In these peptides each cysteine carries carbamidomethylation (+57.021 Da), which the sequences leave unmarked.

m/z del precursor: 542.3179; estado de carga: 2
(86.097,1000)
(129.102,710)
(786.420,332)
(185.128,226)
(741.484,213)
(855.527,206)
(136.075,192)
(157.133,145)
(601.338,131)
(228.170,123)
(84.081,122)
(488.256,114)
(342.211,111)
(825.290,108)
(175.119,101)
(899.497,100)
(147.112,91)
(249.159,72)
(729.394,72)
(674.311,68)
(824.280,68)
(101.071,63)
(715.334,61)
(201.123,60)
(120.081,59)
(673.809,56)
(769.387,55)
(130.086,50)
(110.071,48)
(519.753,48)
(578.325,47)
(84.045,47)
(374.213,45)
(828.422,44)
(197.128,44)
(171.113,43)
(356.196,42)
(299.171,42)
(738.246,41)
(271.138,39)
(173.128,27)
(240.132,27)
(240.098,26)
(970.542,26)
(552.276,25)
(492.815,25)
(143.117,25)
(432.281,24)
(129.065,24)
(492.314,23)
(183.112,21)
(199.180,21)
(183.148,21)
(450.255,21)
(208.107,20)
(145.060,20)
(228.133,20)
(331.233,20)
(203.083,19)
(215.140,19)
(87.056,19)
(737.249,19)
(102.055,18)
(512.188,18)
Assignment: LALGQLNQAR, 99%
PTMs: none
Monoisotopic mass: 1082.6196 Da
Error: +1.5 ppm
Bond coverage: 8 of 9
Measured neutral mass: 1082.621 Da
Residues whose order the peaks leave open: Q8-A9
Explained peaks: 175.119 y1 | 374.213 y3 | 488.256 y4 | 601.338 y5 | 729.394 y6 | 786.420 y7 | 899.497 y8 | 450.255 y8++ | 970.542 y9 | 185.128 b2 | 769.387 y7-NH3 | 157.133 a2 | 143.117 int LG-CO | 171.113 int LG | 228.133 int LN | 299.171 int LGQ | 84.045 imm(Q-NH3) | 86.097 imm(L/I) | 87.056 imm(N) | 101.071 imm(Q)

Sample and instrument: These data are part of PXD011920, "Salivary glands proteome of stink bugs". Salivary glands of four mature females per species dissected, sonicated in extraction buffer, centrifuged; reduced, alkylated, 2D Clean-Up Kit, in-solution trypsin digestion; nanoLC-ESI Q Exactive Plus, positive mode. Experimental condition: material: salivary glands (mature females); extract: soluble protein, trypsin digest. The peptides result from digestion with trypsin. Spectrometer: Q Exactive Plus.